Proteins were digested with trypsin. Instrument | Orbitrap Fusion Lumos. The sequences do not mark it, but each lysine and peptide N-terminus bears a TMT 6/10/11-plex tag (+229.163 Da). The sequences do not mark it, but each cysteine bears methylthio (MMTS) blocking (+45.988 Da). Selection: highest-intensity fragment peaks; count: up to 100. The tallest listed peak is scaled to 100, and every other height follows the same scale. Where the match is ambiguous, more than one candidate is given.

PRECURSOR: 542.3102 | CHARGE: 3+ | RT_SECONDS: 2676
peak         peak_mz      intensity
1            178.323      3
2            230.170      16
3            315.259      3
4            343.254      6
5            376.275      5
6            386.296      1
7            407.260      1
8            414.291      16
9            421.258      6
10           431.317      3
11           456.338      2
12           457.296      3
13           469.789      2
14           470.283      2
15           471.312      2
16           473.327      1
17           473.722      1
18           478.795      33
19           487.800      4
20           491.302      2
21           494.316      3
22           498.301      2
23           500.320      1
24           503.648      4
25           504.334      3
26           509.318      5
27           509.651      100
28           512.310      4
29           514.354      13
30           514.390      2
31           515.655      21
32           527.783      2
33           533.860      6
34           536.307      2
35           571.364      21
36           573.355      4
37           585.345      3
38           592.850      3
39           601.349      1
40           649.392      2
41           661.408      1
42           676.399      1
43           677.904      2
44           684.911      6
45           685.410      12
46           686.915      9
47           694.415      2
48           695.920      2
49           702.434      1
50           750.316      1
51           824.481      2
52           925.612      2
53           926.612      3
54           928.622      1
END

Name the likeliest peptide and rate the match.
ILDNRIS(ph)QK
Chance of being right: 99%

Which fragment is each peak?
cleaved tag: 230.170
a(1): 315.259
b(1): 343.254
y(1): 376.275
b(5) 2+: 421.258
b(2): 456.338
y(6)-H3PO4 2+: 478.795
y(2): 504.334
precursor-H3PO4 3+: 509.651
b(7)-H3PO4 2+: 512.310
y(6) 2+: 527.783
precursor-H2O 3+: 536.307
b(3): 571.364
y(3)-H3PO4: 573.355
y(8)-H3PO4 2+: 592.850
b(4): 685.410
b(5)-NH3: 824.481